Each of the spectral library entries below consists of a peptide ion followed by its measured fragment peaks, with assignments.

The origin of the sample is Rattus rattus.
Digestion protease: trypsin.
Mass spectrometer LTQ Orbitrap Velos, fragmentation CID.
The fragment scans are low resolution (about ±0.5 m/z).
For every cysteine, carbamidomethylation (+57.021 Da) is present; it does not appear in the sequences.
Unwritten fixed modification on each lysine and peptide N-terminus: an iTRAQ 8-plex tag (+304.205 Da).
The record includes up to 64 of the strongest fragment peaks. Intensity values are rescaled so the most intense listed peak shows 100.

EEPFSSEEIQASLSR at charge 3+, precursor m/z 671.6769
262.20 14 y2
375.28 25 y3
409.55 9
434.28 12 b1
444.37 11
451.37 24
452.40 9
462.31 50 y4
463.32 11 y4 isotope
487.52 7
515.18 13
523.10 15
532.40 8
533.31 57 y5
534.31 12 y5 isotope
546.63 9
551.63 15
552.46 10
563.32 33 b2
564.37 11 b2 isotope
600.79 9
601.60 9
611.48 9 b8-H2O++
620.13 24
620.84 12
624.03 13
636.53 10
638.16 8
643.41 26
644.39 25
677.14 35 b9++ or y12++
678.27 7
697.33 8
706.83 11
707.53 8
719.87 8
732.21 9
740.80 13
741.57 8
745.85 12
760.59 7
774.53 20 y7
775.57 11 y7 isotope
776.68 100 b11++
777.44 11
807.47 20 b4
810.71 21
811.43 25
812.39 8
819.85 20 b12++
820.50 14
837.57 11
843.79 18
867.77 54 b13-H2O++
876.58 15 b13++
894.53 16 b5
903.54 9 y8
905.71 10
919.80 17
920.65 13
948.53 8
981.51 8 b6
1239.51 28
1240.46 20
Estimated confidence: 90%

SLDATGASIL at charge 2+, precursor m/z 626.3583
198.03 9
201.11 17
202.24 3
203.23 3
219.21 2
245.24 12 y2
246.21 2
299.30 3
305.36 4
311.34 3
329.30 4
332.25 9 y3
333.28 2
374.19 2
392.34 4 b1
404.41 2
412.29 2
416.46 7
419.32 2
425.40 3
451.42 11
452.36 2
460.65 17
461.41 6
485.23 2
486.40 7
487.41 2
488.35 2
495.41 72
496.34 3
504.45 8
505.35 8 b2
506.46 2 b2 isotope
514.31 3
519.27 3
522.36 4
523.32 2
537.71 3
538.44 4
542.92 7
546.73 3
551.95 100
552.92 8
560.76 7
561.40 9 y6
562.38 3 y6 isotope
566.27 2
567.31 2
636.46 5
685.44 2
686.51 2
691.47 10 b4
692.47 3 b4 isotope
774.59 2 b5-H2O
792.53 13 b5
793.56 4 b5 isotope
849.59 4 b6
920.61 18 b7
921.65 6 b7 isotope
989.62 43 b8-H2O
990.59 16 b8-H2O isotope
991.59 3
1007.64 13 b8
1008.64 4 b8 isotope
Estimated confidence: 99%